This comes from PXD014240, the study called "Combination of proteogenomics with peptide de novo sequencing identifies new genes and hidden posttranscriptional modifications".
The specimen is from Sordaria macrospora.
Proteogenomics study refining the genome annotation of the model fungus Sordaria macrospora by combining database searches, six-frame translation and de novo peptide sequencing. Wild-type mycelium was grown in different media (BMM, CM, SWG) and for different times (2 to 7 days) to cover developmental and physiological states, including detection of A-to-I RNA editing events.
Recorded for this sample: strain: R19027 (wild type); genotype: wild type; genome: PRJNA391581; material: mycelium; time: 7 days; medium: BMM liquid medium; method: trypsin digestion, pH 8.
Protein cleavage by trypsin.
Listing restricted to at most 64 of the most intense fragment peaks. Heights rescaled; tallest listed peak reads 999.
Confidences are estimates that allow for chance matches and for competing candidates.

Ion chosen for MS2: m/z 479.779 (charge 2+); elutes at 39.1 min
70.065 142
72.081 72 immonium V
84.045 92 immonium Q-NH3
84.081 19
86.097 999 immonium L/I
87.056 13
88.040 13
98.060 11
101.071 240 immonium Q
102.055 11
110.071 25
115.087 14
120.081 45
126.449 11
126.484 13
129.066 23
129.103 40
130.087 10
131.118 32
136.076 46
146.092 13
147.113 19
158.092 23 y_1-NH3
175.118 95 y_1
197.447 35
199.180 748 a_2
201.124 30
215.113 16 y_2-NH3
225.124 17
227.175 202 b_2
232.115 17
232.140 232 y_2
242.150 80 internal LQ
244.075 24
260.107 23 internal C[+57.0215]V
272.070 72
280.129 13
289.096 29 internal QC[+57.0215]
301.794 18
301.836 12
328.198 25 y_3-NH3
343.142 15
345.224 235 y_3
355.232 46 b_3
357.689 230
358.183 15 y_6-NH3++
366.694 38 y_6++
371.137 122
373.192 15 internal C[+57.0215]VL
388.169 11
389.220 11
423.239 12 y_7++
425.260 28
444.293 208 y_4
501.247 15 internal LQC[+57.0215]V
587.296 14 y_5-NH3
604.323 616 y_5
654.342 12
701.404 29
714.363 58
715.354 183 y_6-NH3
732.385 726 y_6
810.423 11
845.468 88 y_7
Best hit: LLQC[+57.0215]VLGR (99%)
Mods: carbamidomethylation on C4; Elemental formula: C41H75N13O11S; Calculated mass: 957.5430 Da; Share of listed intensity explained: 80%; Backbone bonds with an ion: 7 of 7; Precursor neutral mass: 957.543 Da; Residues the ladder does not order: none